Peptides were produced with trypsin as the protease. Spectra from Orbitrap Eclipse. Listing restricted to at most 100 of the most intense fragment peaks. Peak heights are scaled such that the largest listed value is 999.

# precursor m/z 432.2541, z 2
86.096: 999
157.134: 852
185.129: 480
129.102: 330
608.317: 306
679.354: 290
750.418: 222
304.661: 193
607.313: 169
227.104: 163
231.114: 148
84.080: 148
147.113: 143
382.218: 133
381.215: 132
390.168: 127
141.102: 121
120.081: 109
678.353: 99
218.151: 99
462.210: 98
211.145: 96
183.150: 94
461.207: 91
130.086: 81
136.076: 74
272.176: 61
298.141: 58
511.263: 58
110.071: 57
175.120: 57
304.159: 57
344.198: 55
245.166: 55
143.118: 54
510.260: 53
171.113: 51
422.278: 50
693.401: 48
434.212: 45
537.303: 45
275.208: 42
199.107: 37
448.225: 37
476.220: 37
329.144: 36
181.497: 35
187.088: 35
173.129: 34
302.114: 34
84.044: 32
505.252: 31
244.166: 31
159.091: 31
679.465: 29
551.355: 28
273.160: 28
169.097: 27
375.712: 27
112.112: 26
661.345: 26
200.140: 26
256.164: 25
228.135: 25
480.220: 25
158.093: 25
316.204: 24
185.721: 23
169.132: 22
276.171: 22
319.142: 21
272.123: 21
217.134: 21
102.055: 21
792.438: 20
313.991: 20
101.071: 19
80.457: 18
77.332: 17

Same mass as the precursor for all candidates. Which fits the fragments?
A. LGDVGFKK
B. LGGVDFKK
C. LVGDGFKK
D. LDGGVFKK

LGGVDFKK (B).

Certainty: 99%
Peak labels: 147.11 -> y1, 275.21 -> y2, 422.28 -> y3, 537.30 -> y4, 693.40 -> y6, 750.42 -> y7, 375.71 -> y7²⁺, 171.11 -> b2, 228.14 -> b3, 129.10 -> y1-H2O, 130.09 -> y1-NH3, 143.12 -> a2, 200.14 -> a3, 272.12 -> internal-GVD, 329.14 -> internal-GGVD, 84.08 -> imm K-NH3, 86.10 -> imm L/I, 120.08 -> imm F